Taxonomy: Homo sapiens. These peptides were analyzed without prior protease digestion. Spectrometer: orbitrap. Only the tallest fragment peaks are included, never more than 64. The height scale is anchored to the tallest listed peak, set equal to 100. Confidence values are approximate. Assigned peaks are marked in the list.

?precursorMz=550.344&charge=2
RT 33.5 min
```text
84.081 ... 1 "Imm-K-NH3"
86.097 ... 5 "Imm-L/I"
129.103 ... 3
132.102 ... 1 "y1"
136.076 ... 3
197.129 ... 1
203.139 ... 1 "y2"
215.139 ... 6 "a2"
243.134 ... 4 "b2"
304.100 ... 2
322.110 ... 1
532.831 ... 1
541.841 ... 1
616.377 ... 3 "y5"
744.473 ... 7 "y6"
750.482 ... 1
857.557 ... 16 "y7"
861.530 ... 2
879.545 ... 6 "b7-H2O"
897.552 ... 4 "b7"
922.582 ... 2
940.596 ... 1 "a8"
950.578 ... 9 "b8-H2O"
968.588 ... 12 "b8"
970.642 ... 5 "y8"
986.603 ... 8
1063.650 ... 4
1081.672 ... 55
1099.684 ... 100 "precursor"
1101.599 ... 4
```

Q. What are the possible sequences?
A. {"ELLKRKEAL": "99%"}

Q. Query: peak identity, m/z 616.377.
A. Identity of m/z 616.377: y5 - the last 5 residues (RKEAL), charge 1+.